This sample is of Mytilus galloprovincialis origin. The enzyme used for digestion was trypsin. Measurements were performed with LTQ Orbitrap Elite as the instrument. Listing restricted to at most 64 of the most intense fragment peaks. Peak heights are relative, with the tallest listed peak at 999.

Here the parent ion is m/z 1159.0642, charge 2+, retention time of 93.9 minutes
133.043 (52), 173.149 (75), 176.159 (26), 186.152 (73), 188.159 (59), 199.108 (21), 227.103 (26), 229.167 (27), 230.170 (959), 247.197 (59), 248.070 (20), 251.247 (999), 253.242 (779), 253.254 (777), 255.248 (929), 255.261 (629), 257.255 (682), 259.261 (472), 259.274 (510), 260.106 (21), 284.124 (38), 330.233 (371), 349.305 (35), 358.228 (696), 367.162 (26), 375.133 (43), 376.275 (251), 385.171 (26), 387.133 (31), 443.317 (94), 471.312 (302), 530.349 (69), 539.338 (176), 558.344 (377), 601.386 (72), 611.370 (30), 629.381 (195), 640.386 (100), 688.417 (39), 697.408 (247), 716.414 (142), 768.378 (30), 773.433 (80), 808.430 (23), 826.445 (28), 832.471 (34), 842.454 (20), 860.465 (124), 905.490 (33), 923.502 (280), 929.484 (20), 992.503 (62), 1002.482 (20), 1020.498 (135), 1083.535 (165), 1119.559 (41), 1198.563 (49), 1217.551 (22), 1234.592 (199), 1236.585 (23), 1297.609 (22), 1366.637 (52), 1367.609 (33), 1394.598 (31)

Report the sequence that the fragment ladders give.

With m/z 1159.0642 and charge 2+, the precursor has a neutral mass of 2316.114 Da.

y ions read from the C-terminal end; the starting point is water plus a proton (19.018):
y1 376.275: +357.257 = K(+229.16)
y2 539.338: +163.063 = Y
y3 640.386: +101.048 = T
y4 697.408: +57.022 = G
y5 826.445: +129.037 = E
y6 923.502: +97.057 = P
y7 1083.535: +160.033 = C(+57.02)
y8 1198.563: +115.028 = D
From the final y ion to the whole peptide (MH+): 1118.56 = an open gap

b-ion ladder, read starting at the N-terminus, from a single proton (1.007):
b1 358.228: +357.221 = Q with the terminal +229.16
b2 471.312: +113.084 = L/I
b3 558.344: +87.032 = S
b4 629.381: +71.037 = A
b5 716.414: +87.033 = S
b6 773.433: +57.019 = G
b7 860.465: +87.032 = S
b8 1020.498: +160.033 = C(+57.02)
b9 1119.559: +99.061 = V
b10 1234.592: +115.033 = D

The matched peptide is (tmt)-QLSASGSC(cam)VDC(cam)PEGTYK(tmt), calculated mass 2316.113 Da. The mass differences alone cannot distinguish L from I.

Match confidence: very high
Peak annotations:
* 230.170 = tag ion
* 358.228 = b1
* 558.344 = b3
* 330.233 = a1
* 471.312 = b2
* 923.502 = y6
* 376.275 = y1
* 697.408 = y4
* 1234.592 = b10
* 629.381 = b4
* 539.338 = y2
* 1083.535 = y7
* 716.414 = b5
* 1020.498 = b8
* 860.465 = b7
* 640.386 = y3
* 443.317 = a2
* 773.433 = b6
* 601.386 = a4
* 530.349 = a3
* 992.503 = a8
* 133.043 = immonium C(cam)
* 1198.563 = y8
* 375.133 = C(cam)VD internal
* 1119.559 = b9
* 688.417 = a5
* 284.124 = PEG internal
* 832.471 = a7
* 905.490 = y6-H2O
* 387.133 = C(cam)PE internal
* 611.370 = b4-H2O
* 826.445 = y5
* 385.171 = PEGT internal
* 1002.482 = b8-H2O
* 842.454 = b7-H2O